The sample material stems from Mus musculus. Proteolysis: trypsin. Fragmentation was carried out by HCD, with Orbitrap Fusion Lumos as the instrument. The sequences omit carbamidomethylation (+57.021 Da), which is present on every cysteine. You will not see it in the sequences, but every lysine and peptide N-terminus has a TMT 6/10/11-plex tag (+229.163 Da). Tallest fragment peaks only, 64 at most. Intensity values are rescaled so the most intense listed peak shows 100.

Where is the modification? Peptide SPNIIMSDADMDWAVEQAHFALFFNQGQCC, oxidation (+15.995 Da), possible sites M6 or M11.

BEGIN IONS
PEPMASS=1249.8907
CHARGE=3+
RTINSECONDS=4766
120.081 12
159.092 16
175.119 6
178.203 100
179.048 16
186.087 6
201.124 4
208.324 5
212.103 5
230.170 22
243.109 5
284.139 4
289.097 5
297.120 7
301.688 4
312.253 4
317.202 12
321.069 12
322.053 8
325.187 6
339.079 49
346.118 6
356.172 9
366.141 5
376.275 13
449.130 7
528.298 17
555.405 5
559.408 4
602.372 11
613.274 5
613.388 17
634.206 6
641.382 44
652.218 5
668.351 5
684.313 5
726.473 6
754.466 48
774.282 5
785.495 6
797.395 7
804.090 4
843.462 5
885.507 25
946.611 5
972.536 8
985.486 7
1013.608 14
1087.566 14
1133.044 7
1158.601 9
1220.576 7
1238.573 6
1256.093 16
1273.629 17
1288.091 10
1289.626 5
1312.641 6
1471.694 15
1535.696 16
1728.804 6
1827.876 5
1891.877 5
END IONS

Modified at M11: SPNIIMSDADM[Oxidation]DWAVEQAHFALFFNQGQCC. Judged by b6 at 885.507, b8 at 1087.566 and b10 at 1273.629, the fit is to M11 and not to M6.

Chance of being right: 0.99
Ions assigned: 339.079 y2; 754.466 b5; 641.382 b4; 885.507 b6; 230.170 cleaved tag; 1273.629 b10; 613.388 a4; 528.298 b3; 1535.696 b12; 179.048 y1; 159.092 imm W; 1471.694 b12-CH4SO; 1087.566 b8; 317.202 b1; 321.069 y2-H2O; 120.081 imm F; 1288.091 b21 2+; 1158.601 b9; 356.172 internal AHF; 972.536 b7; 449.130 y3-H2O; 346.118 internal GQC; 325.187 internal PNI; 726.473 a5; 1728.804 b14-CH4SO; 186.087 internal QG; 652.218 y5; 1827.876 b15-CH4SO; 289.097 internal QC; 1891.877 b15; 212.103 internal PN; 243.109 internal NQ